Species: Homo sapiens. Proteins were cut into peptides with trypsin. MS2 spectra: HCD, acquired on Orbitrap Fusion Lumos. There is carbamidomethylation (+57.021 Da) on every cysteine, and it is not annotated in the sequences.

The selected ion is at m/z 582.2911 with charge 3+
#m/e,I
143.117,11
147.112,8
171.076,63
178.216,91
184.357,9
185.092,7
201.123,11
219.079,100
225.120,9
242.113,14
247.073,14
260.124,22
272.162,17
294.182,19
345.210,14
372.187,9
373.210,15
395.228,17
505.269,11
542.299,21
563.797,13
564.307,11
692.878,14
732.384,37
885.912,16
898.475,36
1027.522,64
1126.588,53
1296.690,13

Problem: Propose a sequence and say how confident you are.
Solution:
#1 DMTTGIVENK[GG]FTFK	almost certain

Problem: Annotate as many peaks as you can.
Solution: 147.112 (y_1); 219.079 (a_2); 242.113 (int TTG-H2O); 247.073 (b_2); 260.124 (int TTG); 272.162 (int TGI); 294.182 (y_2); 373.210 (int TTGI); 395.228 (y_3); 542.299 (y_4); 563.797 (y_8²⁺); 898.475 (y_6); 1027.522 (y_7); 1126.588 (y_8); 1296.690 (y_10)

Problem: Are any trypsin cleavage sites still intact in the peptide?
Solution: Missed cleavages: none.

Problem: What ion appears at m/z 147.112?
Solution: The signal at m/z 147.112 corresponds to y_1, namely the last residue (K), charge 1+.

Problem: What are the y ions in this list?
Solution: y1, y2, y3, y4, y6, y7, y8 and y10.

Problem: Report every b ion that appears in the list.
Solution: b2.